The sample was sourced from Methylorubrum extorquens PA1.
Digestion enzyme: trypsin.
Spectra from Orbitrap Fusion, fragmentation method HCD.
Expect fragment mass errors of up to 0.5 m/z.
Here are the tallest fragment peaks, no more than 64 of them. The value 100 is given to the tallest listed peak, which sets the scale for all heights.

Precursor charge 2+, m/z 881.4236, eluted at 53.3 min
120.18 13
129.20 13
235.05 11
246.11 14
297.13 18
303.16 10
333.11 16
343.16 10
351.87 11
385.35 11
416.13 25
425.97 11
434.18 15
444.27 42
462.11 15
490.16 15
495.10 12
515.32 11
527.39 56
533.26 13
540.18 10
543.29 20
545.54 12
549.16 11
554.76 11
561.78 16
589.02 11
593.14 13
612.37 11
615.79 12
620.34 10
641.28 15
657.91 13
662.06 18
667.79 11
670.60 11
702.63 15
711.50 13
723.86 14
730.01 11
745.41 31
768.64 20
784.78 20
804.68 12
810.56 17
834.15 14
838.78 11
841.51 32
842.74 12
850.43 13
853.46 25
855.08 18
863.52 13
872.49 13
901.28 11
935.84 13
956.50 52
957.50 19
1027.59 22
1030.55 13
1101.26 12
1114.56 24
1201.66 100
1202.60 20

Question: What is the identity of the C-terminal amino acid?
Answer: Arginine, symbol R.

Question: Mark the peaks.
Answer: imm(F) at 120.18 | y2 at 246.11 | b4-H2O at 297.13 | a5 at 434.18 | b5-H2O at 444.27 | b5 at 462.11 | y5 at 527.39 | a6 at 533.26 | b6-H2O at 543.29 | a7 at 620.34 | y9 at 841.51 | parent-H2O^2+ at 872.49 | y10 at 956.50 | y10 isotope at 957.50 | y11 at 1027.59 | y12 at 1114.56 | y13 at 1201.66 | y13 isotope at 1202.60

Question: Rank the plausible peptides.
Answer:
1. EAGGFVSSADGGAEPLAAR, 0.99

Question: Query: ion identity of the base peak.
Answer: That peak, m/z 1201.66, is y13: the last 13 residues (SSADGGAEPLAAR), charge 1+.